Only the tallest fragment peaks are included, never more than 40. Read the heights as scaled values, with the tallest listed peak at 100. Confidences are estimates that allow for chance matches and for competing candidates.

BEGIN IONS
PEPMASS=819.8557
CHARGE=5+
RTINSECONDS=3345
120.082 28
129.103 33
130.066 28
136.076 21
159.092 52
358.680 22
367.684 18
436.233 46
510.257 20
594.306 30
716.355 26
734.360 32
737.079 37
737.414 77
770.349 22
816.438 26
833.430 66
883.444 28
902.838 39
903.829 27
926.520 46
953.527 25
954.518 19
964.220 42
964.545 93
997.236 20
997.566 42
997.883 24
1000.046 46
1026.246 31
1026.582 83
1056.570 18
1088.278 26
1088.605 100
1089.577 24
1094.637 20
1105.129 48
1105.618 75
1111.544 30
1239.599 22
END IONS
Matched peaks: Imm-F at 120.082; y1-H2O at 129.103; Imm-Y at 136.076; Imm-W at 159.092; b7-H2O++ at 358.680; b7++ at 367.684; b4 at 436.233; b9++ at 510.257; b11-H2O++ at 594.306; b7-H2O at 716.355; b7 at 734.360; parent-NH3^5 at 816.438; b8 at 833.430; y27+++ at 902.838; y28+++ at 926.520; y29+++ at 964.220; y30+++ at 997.236; y30+++ isotope at 997.566; y31+++ at 1026.246; y31+++ isotope at 1026.582; y32+++ at 1088.278; y22++ at 1094.637
Top candidate: HNALPNSVWSVLAGDAFKVIVEAVQKGGKADGAGIATYLK (0.60) / another sequence or form (0.40)
Observed mass: 4094.242 Da

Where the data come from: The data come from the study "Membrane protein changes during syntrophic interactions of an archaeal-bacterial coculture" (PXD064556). Organisms in this study: Nitratidesulfovibrio vulgaris str. Hildenborough and Methanococcus maripaludis S2. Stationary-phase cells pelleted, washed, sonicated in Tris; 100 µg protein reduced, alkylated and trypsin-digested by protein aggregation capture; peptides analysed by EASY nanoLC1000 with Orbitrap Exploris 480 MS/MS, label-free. Conditions of this sample: material: whole cells; medium: CCMA medium, anaerobic, 37 °C; time: stationary phase. The sample was digested using trypsin. Run on Orbitrap Exploris 480, fragmented with HCD.